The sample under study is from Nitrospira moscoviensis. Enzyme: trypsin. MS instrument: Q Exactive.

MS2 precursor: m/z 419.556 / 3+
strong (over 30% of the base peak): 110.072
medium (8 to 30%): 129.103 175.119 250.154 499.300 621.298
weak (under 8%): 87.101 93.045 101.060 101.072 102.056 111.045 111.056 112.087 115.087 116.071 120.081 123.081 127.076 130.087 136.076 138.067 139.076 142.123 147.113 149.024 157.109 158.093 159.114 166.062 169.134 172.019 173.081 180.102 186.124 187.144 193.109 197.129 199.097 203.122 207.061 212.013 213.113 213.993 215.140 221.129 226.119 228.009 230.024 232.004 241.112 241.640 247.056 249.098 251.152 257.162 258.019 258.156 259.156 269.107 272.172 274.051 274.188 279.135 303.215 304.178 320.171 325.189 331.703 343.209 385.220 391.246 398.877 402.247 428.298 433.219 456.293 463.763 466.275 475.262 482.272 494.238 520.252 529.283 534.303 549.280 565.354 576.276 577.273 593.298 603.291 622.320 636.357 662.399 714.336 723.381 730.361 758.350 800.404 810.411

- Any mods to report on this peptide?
  Modifications to report: none.

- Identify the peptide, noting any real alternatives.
  RFESTHPQVR 99%

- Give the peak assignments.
  imm Q 101.072
imm E 102.056
imm H 110.072
imm R-NH3 112.087
imm F 120.081
y1-H2O+ 157.109
y1-NH3+ 158.093
y1+ 175.119
int(PQ) 226.119
y4-NH3++ 241.640
y4++ 250.154
y2-NH3+ 257.162
y2+ 274.188
b2+ 304.178
int(PQV) 325.189
y3-NH3+ 385.220
y3+ 402.247
b3+ 433.219
y4-NH3+ 482.272
y4+ 499.300
b4+ 520.252
b5-H2O+ 603.291
b5+ 621.298
y5+ 636.357

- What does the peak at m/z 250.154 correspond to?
  That peak, m/z 250.154, is y4++: the last 4 residues (PQVR), charge 2+.

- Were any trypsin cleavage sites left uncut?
  Missed after R1; count 1.